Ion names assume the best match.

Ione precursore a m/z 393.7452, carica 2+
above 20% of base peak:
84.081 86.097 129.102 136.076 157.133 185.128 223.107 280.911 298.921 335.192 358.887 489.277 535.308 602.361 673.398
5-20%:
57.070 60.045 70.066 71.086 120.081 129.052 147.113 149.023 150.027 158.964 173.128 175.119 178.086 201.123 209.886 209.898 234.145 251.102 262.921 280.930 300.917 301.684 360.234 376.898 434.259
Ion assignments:
147.113	y1
360.234	y3
489.277	y4
602.361	y5
301.684	y5++
185.128	b2
129.102	y1-H2O
157.133	a2
84.081	imm K-NH3
86.097	imm L/I
Peptide: AIIERGK - 55% / anything else - 45%

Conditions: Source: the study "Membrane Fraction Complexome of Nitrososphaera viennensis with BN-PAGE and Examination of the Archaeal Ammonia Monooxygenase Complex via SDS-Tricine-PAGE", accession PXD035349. The material is from Nitrososphaera viennensis EN76. The study characterises the membrane protein complexes of the ammonia-oxidizing archaeon Nitrososphaera viennensis to determine the subunit composition of the ammonia monooxygenase (AMO) complex. Membrane proteins from bioreactor-grown cells were separated by blue native PAGE, and gel bands were analysed by proteomics. The main AMO band was further resolved by SDS-Tricine-PAGE, and an AmoC band was digested with trypsin, chymotrypsin or GluC to distinguish AmoC homologs. Recorded for this sample: strain: EN76; material: membrane fraction; medium: freshwater medium with ammonium chloride and pyruvate; setting: continuous bioreactor culture; extract: n-dodecyl-beta-D-maltoside solubilised membrane proteins, gel bands. Peptides were produced with trypsin as the protease. Instrument: Q Exactive HF. Charge deconvolution was applied to those fragments whose charge was readable.